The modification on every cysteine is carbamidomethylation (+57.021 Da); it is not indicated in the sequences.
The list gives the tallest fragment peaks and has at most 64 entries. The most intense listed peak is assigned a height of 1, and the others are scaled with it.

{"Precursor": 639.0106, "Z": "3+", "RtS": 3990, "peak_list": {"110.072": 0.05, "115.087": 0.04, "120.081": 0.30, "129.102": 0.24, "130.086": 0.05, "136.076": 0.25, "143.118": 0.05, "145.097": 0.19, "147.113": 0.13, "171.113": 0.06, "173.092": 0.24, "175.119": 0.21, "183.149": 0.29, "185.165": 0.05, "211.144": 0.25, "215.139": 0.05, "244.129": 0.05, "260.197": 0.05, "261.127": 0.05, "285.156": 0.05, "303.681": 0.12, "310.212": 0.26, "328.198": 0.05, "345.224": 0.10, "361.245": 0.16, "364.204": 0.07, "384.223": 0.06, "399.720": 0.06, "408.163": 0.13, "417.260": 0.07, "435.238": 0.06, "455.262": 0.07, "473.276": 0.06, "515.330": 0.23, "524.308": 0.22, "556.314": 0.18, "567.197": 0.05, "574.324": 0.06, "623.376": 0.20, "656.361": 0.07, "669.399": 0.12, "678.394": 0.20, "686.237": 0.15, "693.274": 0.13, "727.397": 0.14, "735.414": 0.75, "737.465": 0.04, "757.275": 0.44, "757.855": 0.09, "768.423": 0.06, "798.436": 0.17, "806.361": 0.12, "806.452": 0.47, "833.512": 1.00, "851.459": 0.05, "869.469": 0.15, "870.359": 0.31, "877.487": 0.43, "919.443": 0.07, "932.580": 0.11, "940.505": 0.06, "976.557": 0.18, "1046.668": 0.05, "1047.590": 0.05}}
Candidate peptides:
1) MLM(diox)MM(ox)ALLVPLVYTIK, tentative, 45%
2) M(diox)LMMM(ox)ALLVPLVYTIK, doubtful, 20%
3) M(diox)LMM(ox)MALLVPLVYTIK, doubtful, 20%
The fragments leave the site open.
Species: Homo sapiens | Neutral mass: 1914.010 Da
Matched peaks under the best match:
y1-H2O 129.102
y1-NH3 130.086
imm. Y 136.076
y1 147.113
y2 260.197
y5-NH3²⁺ 303.681
LVP internal 310.212
y3 361.245
b3 408.163
y7²⁺ 417.260
PLVY internal 473.276
y4 524.308
PLVYT internal 574.324
y5 623.376
b5 686.237
b6-CH4SO 693.274
b6 757.275
b7-CH4SO 806.361
y7 833.512
b7 870.359
b8-CH4SO 919.443
y8 932.580

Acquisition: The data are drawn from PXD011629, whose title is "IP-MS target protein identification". Antibody cross-linked to CNBr-activated Sepharose 4B, pull-down from membrane or nuclear extracts; target band excised from Coomassie-stained SDS-PAGE, in-gel digested; LC-MS/MS on Q Exactive or LTQ Orbitrap Velos. Enzyme used for proteolysis: trypsin. Method used for fragmentation: HCD.